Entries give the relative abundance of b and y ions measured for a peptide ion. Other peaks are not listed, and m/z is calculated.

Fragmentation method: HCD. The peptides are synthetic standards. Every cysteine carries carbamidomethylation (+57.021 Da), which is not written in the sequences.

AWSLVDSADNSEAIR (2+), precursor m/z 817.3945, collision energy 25
175.119 = 9 "y1"
258.124 = 28 "b2"
288.203 = 4 "y2"
345.156 = 22 "b3"
359.240 = 5 "y3"
458.240 = 13 "b4"
488.283 = 2 "y4"
557.308 = 11 "b5"
575.315 = 5 "y5"
588.778 = 4 "y11^2"
645.320 = 2 "y12^2"
672.335 = 4 "b6"
688.836 = 5 "y13^2"
689.358 = 11 "y6"
759.367 = 2 "b7"
781.876 = 2 "y14^2"
804.385 = 19 "y7"
830.404 = 1 "b8"
875.422 = 20 "y8"
945.431 = 2 "b9"
962.454 = 31 "y9"
1059.474 = 5 "b10"
1077.481 = 100 "y10"
1176.549 = 50 "y11"
1289.633 = 13 "y12"
1376.665 = 32 "y13"
1459.670 = 2 "b14"

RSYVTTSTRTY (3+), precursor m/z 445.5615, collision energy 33
182.081 = 15 "y1"
244.140 = 8 "b2"
283.129 = 5 "y2"
304.164 = 2 "b5^2"
407.204 = 100 "b3"
439.230 = 7 "y3"
506.272 = 60 "b4"
540.278 = 28 "y4"
607.320 = 14 "b5"
627.310 = 72 "y5"
728.357 = 44 "y6"
829.405 = 12 "y7"

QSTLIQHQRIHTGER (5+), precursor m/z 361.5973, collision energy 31
175.119 = 88 "y1"
181.095 = 3 "y3^2"
216.098 = 8 "b2"
231.619 = 4 "y4^2"
300.148 = 7 "y5^2"
304.162 = 4 "y2"
317.146 = 6 "b3"
356.690 = 4 "y6^2"
378.536 = 43 "y9^3"
421.222 = 11 "y10^3"
430.230 = 7 "b4"
434.741 = 19 "y7^2"
458.916 = 23 "y11^3"
462.231 = 50 "y4"
496.611 = 9 "y12^3"
498.770 = 80 "y8^2"
567.300 = 100 "y9^2"
599.290 = 20 "y5"
631.329 = 63 "y10^2"
687.871 = 17 "y11^2"
712.374 = 8 "y6"

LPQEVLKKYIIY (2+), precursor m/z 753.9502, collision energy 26
182.081 = 8 "y1"
211.144 = 5 "b2"
295.165 = 16 "y2"
339.203 = 2 "b3"
468.245 = 6 "b4"
550.329 = 7 "b9^2"
567.314 = 7 "b5"
571.313 = 2 "y4"
606.871 = 45 "b10^2"
648.882 = 7 "y10^2"
663.413 = 100 "b11^2"
680.398 = 6 "b6"
697.408 = 36 "y11^2"
699.408 = 5 "y5"
827.503 = 2 "y6"
936.588 = 3 "b8"
940.587 = 5 "y7"
1039.655 = 2 "y8"
1099.651 = 7 "b9"
1168.698 = 3 "y9"
1212.735 = 12 "b10"
1296.756 = 4 "y10"

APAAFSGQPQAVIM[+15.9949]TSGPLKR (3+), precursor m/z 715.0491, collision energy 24
169.097 = 42 "b2"
175.119 = 14 "y1"
240.134 = 56 "b3"
311.171 = 60 "b4"
453.247 = 4 "y8^2"
458.240 = 33 "b5"
509.789 = 10 "y9^2"
545.272 = 15 "b6"
570.372 = 8 "y5"
594.842 = 5 "y11^2"
602.293 = 7 "b7"
657.404 = 12 "y6"
707.398 = 70 "y13^2"
730.352 = 25 "b8"
758.452 = 14 "y7"
771.427 = 11 "y14^2"
799.938 = 48 "y15^2"
843.454 = 83 "y16^2"
905.487 = 21 "y8"
916.988 = 100 "y17^2"
952.507 = 44 "y18^2"
988.025 = 60 "y19^2"
1018.571 = 20 "y9"
1026.500 = 8 "b11"
1125.569 = 6 "b12"

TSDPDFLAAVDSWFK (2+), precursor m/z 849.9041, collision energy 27
147.113 = 4 "y1"
189.087 = 8 "b2"
294.181 = 8 "y2"
304.114 = 20 "b3"
401.167 = 2 "b4"
480.261 = 4 "y3"
516.194 = 5 "b5"
567.293 = 14 "y4"
663.262 = 20 "b6"
682.320 = 25 "y5"
698.351 = 71 "y12^2"
755.864 = 11 "y13^2"
776.346 = 21 "b7"
781.388 = 26 "y6"
799.380 = 1 "y14^2"
847.383 = 10 "b8"
852.425 = 58 "y7"
918.420 = 6 "b9"
923.462 = 100 "y8"
1017.489 = 3 "b10"
1036.546 = 56 "y9"
1183.615 = 21 "y10"
1298.642 = 12 "y11"
1395.694 = 39 "y12"
1510.721 = 7 "y13"
1597.753 = 1 "y14"

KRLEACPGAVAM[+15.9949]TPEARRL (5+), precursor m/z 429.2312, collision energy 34
132.102 = 4 "y1"
247.817 = 2 "y6^3"
258.174 = 22 "y4^2"
264.169 = 1 "b4^2"
285.203 = 1 "b2"
288.203 = 3 "y2"
299.687 = 5 "b5^2"
304.829 = 1 "b8^3"
322.696 = 3 "y5^2"
354.190 = 3 "y9^3"
371.222 = 46 "y6^2"
379.703 = 75 "b6^2"
387.213 = 1 "y10^3"
421.746 = 42 "y7^2"
428.229 = 4 "b7^2"
456.740 = 61 "b8^2"
462.250 = 2 "y13^3"
492.258 = 82 "b9^2"
495.263 = 59 "y8^2"
515.341 = 4 "y4"
527.330 = 5 "b4"
530.782 = 100 "y9^2"
541.792 = 12 "b10^2"
577.311 = 4 "b11^2"
580.316 = 21 "y10^2"
598.367 = 7 "b5"
615.835 = 7 "y11^2"
644.346 = 3 "y12^2"
741.437 = 4 "y6"
758.398 = 8 "b6"
912.472 = 4 "b8"
983.509 = 5 "b9"

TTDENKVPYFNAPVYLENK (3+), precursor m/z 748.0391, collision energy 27
147.113 = 6 "y1"
203.103 = 22 "b2"
261.156 = 9 "y2"
318.130 = 4 "b3"
390.198 = 6 "y3"
431.737 = 44 "y7^2"
443.219 = 5 "b8^2"
447.172 = 3 "b4"
467.256 = 4 "y8^2"
503.282 = 7 "y4"
524.751 = 4 "b9^2"
561.215 = 3 "b5"
597.811 = 2 "y10^2"
598.285 = 5 "b10^2"
655.307 = 7 "b11^2"
666.346 = 21 "y5"
689.310 = 10 "b6"
690.825 = 16 "b12^2"
727.869 = 13 "y12^2"
765.414 = 11 "y6"
777.404 = 2 "y13^2"
788.378 = 36 "b7"
862.467 = 100 "y7"
898.473 = 2 "y15^2"
933.504 = 16 "y8"
962.994 = 2 "y16^2"
1020.507 = 11 "y17^2"
1047.547 = 18 "y9"
1048.495 = 18 "b9"
1048.502 = 18 "b18^2"
1194.615 = 8 "y10"
1309.606 = 2 "b11"
1357.679 = 2 "y11"
1380.643 = 6 "b12"
1454.731 = 13 "y12"

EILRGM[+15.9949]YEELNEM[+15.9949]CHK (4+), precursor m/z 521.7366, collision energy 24
147.113 = 7 "y1"
243.134 = 9 "b2"
296.123 = 2 "y4^2"
358.692 = 3 "b6^2"
440.223 = 3 "b7^2"
456.857 = 7 "y10^3"
474.207 = 13 "y7^2"
524.876 = 3 "y12^3"
538.729 = 44 "y8^2"
576.909 = 100 "y13^3"
591.238 = 2 "y4"
603.250 = 38 "y9^2"
614.604 = 78 "y14^3"
682.829 = 4 "b11^2"
684.782 = 53 "y10^2"
720.280 = 4 "y5"
786.810 = 11 "y12^2"
834.323 = 6 "y6"

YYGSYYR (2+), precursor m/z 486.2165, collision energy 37
175.119 = 22 "y1"
327.134 = 6 "b2"
338.182 = 6 "y2"
384.155 = 1 "b3"
471.187 = 2 "b4"
501.246 = 6 "y3"
588.278 = 8 "y4"
645.299 = 100 "y5"
808.362 = 33 "y6"

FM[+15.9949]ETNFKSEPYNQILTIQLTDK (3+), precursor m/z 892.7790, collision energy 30
147.113 = 9 "y1"
262.140 = 7 "y2"
295.111 = 37 "b2"
363.187 = 20 "y3"
424.154 = 16 "b3"
476.271 = 19 "y4"
525.201 = 7 "b4"
604.330 = 28 "y5"
695.803 = 7 "b11^2"
717.414 = 27 "y6"
752.824 = 10 "b12^2"
773.927 = 9 "y13^2"
786.313 = 8 "b6"
816.854 = 22 "b13^2"
818.462 = 56 "y7"
931.546 = 100 "y8"
1044.630 = 37 "y9"
1130.482 = 16 "b9"
1172.688 = 12 "y10"
1191.613 = 9 "y20^2"
1286.731 = 12 "y11"
1546.848 = 8 "y13"

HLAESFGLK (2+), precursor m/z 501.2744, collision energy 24
147.113 = 17 "y1"
251.150 = 84 "b2"
260.197 = 3 "y2"
317.218 = 5 "y3"
322.187 = 16 "b3"
343.169 = 1 "b6^2"
371.680 = 2 "b7^2"
432.745 = 1 "y8^2"
451.230 = 4 "b4"
464.287 = 2 "y4"
538.262 = 2 "b5"
551.319 = 7 "y5"
680.361 = 9 "y6"
685.330 = 1 "b6"
742.352 = 13 "b7"
751.398 = 100 "y7"
855.436 = 11 "b8"
864.483 = 41 "y8"